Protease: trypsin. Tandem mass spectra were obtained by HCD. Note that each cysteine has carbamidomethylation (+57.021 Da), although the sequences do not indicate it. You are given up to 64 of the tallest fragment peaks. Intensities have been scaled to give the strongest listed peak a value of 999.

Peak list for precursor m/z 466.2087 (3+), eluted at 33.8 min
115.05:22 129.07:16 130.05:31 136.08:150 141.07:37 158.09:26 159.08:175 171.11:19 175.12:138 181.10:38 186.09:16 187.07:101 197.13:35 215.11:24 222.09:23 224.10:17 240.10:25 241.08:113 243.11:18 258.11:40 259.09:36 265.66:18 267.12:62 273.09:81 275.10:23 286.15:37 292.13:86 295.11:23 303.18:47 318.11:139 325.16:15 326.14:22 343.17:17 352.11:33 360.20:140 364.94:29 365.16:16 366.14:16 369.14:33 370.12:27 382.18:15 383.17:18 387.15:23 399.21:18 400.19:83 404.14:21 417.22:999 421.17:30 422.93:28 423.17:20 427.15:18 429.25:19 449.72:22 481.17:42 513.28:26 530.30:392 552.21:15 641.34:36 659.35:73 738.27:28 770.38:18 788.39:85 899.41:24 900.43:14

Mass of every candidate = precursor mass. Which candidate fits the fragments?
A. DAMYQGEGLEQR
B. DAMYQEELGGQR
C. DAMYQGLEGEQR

B
Matched b and y ions: 6 for A, 12 for B and 6 for C.

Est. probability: 0.99
Ion assignments: 417.22 is y4+ | 530.30 is y5+ | 159.08 is a2+ | 136.08 is imm(Y) | 360.20 is y3+ | 318.11 is b3+ | 175.12 is y1+ | 241.08 is int. EE-H2O | 187.07 is b2+ | 292.13 is int. YQ | 788.39 is y7+ | 400.19 is y4-NH3+ | 659.35 is y6+ | 267.12 is int. MY-CO | 303.18 is y2+ | 481.17 is b4+ | 258.11 is int. QE | 286.15 is y2-NH3+ | 259.09 is int. EE | 641.34 is y6-H2O+ | 369.14 is int. QEE-H2O | 421.17 is int. YQE | 738.27 is b6+ | 513.28 is y5-NH3+ | 158.09 is y1-NH3+ | 240.10 is int. QE-H2O | 899.41 is y8-NH3+ | 387.15 is int. QEE | 295.11 is int. MY | 449.72 is y8-H2O++ | 115.05 is int. GG | 423.17 is int. MYQ | 171.11 is int. LG | 265.66 is y5++ | 399.21 is y4-H2O+ | 770.38 is y7-H2O+ | 243.11 is int. GGQ | 343.17 is y3-NH3+ | 186.09 is int. GQ | 552.21 is int. MYQE